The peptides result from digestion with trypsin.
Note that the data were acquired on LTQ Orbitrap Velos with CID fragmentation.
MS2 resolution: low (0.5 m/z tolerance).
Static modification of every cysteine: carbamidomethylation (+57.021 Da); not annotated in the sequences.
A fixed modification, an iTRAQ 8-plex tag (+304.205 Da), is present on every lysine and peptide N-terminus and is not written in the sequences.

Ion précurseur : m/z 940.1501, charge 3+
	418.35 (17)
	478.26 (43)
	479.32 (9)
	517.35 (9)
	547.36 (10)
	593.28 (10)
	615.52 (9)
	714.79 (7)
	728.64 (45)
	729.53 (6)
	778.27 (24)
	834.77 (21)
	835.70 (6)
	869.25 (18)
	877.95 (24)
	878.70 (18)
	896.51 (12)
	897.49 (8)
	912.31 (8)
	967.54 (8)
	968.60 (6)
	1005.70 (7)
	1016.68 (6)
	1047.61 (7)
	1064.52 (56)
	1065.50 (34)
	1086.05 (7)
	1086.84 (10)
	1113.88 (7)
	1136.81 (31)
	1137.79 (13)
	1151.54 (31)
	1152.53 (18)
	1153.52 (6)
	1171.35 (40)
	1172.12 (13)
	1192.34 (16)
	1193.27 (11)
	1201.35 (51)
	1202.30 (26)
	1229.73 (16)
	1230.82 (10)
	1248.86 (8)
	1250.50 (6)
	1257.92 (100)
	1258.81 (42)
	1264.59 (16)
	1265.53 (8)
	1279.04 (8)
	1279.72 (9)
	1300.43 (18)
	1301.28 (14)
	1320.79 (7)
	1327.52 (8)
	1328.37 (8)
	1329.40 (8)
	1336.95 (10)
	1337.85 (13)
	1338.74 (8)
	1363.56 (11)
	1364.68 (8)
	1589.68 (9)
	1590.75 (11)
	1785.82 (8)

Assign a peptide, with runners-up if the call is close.
LETTQRPVPEVLSPASSEDSESR
Probability correct: 99%

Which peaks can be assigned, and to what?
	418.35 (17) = b1
	478.26 (43) = y4
	479.32 (9) = y4 M+1
	517.35 (9) = b6^2
	547.36 (10) = b2
	593.28 (10) = y5
	615.52 (9) = b8^2
	714.79 (7) = none
	728.64 (45) = b10^2
	729.53 (6) = none
	778.27 (24) = b11^2
	834.77 (21) = b12^2
	835.70 (6) = none
	869.25 (18) = b13-H2O^2
	877.95 (24) = b13^2
	878.70 (18) = none
	896.51 (12) = y8
	897.49 (8) = y8 M+1
	912.31 (8) = none
	967.54 (8) = y9
	968.60 (6) = y9 M+1
	1005.70 (7) = none
	1016.68 (6) = b6-NH3
	1047.61 (7) = y10-NH3
	1064.52 (56) = y10
	1065.50 (34) = y10 M+1
	1086.05 (7) = y20^2
	1086.84 (10) = none
	1113.88 (7) = b18^2
	1136.81 (31) = y21^2
	1137.79 (13) = none
	1151.54 (31) = y11
	1152.53 (18) = y11 M+1
	1153.52 (6) = none
	1171.35 (40) = b19^2
	1172.12 (13) = none
	1192.34 (16) = y22-H2O^2
	1193.27 (11) = none
	1201.35 (51) = y22^2
	1202.30 (26) = none
	1229.73 (16) = b8
	1230.82 (10) = b8 M+1
	1248.86 (8) = none
	1250.50 (6) = none
	1257.92 (100) = none
	1258.81 (42) = none
	1264.59 (16) = y12
	1265.53 (8) = y12 M+1
	1279.04 (8) = b21^2
	1279.72 (9) = none
	1300.43 (18) = none
	1301.28 (14) = none
	1320.79 (7) = none
	1327.52 (8) = none
	1328.37 (8) = none
	1329.40 (8) = none
	1336.95 (10) = none
	1337.85 (13) = none
	1338.74 (8) = none
	1363.56 (11) = y13
	1364.68 (8) = y13 M+1
	1589.68 (9) = y15
	1590.75 (11) = y15 M+1
	1785.82 (8) = y17

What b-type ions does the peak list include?
b1, b2, b6, b8, b10, b11, b12, b13, b18, b19 and b21.

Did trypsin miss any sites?
None present.

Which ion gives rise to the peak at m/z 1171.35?
Assignment for m/z 1171.35: b19^2, i.e. the first 19 residues (LETTQRPVPEVLSPASSED), charge 2+.